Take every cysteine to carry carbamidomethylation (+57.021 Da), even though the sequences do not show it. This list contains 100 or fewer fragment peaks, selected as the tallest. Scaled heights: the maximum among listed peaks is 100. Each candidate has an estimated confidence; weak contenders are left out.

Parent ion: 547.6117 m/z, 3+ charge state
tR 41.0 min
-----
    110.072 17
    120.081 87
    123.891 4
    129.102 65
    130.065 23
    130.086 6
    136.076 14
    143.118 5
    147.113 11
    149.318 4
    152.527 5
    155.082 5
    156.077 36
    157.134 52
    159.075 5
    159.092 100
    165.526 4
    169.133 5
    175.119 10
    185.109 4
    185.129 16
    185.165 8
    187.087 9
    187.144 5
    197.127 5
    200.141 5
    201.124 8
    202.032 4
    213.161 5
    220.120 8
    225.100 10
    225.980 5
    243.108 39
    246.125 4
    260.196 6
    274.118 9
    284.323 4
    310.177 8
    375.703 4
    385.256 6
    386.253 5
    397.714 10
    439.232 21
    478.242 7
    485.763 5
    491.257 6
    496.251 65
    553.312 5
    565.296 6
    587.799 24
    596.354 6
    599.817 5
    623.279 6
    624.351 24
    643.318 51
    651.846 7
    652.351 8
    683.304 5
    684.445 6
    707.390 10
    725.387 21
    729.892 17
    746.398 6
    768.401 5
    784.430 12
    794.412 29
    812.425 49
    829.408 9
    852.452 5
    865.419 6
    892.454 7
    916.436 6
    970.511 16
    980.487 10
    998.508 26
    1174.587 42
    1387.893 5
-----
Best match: RPLEGATSWFGPVSH
Probability correct: 99%
Modified residues: none
Formula: C75H109N21O21
Calculated monoisotopic mass: 1639.8107 Da
Precursor mass error: +1.6 ppm
Share of listed intensity explained: 60%
Observed mass: 1639.813 Da
Cleavage: one end was not made by the enzyme
Order not shown by the fragments: R1-G5, P12-V13
Fragment matches:
159.092  imm W
120.081  imm F
496.251  y5
643.318  y6
812.425  b8
243.108  y2
156.077  y1
794.412  b8-H2O
998.508  b9
624.351  b6
725.387  b7
439.232  y4
110.072  imm H
970.511  a9
784.430  a8
980.487  b9-H2O
707.390  b7-H2O
225.100  y2-H2O
397.714  b8-H2O++
175.119  b3-H2O++
274.118  int(SW)
829.408  y7
220.120  y4++
478.242  y5-H2O
916.436  y8
596.354  a6
197.127  int(PV)
553.312  b5
169.133  int(PV-CO)
155.082  int(GP)
246.125  int(SW-CO)

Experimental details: The biological material was derived from Scophthalmus maximus. The sample: material: liver lipid droplets; time: 48 hours post-injection; treatment: PBS injection (control). Peptides were generated by digestion with trypsin. Run on Q Exactive HF, fragmented with HCD.